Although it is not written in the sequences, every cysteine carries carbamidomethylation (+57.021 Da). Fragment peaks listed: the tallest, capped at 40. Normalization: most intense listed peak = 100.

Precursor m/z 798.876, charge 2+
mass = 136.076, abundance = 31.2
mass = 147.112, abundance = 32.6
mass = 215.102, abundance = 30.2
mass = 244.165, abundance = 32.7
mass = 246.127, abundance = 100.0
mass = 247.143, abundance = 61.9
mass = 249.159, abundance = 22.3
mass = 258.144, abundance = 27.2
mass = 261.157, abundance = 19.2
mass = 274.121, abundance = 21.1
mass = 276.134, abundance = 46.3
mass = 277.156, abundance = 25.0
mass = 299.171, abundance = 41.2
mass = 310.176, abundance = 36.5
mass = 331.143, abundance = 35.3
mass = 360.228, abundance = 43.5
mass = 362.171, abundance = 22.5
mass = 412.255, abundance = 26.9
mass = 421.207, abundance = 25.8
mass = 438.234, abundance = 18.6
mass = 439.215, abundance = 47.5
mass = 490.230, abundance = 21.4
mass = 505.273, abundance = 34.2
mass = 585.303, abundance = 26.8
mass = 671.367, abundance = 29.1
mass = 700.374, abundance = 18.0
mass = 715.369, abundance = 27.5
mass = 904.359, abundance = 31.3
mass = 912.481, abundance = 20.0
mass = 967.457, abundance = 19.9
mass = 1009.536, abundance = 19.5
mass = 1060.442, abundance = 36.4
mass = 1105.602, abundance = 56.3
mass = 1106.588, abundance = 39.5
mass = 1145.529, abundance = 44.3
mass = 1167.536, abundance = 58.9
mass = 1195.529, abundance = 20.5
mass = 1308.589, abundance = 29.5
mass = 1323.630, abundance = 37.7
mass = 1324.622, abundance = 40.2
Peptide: CIGVAEHDVGIYNK, carrying a sodium ion in place of a proton (+21.982 Da) at an undetermined site
Match confidence: 0.90
Close rivals: none in contention
Protein match: Glutamate dehydrogenase (g.30546, A0A1B6F7Z4) | Protein positions: 312-325 | Observed mass: 1595.737 Da
Peaks accounted for:
immonium Y 136.08
y1 147.11
a2 246.13
y2 261.16
b2 274.12
b3 331.14
b8 904.36
y8 967.46
b10 1060.44
y10 1167.54
y12 1323.63

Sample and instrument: Experimental condition: organism: Cuerna striata; material: spermatostyles (pooled from several males); extract: SDS-PAGE gel slice, in-gel tryptic digest; fraction: gel slice 2. Proteolysis: trypsin. Measured on Orbitrap Fusion Lumos.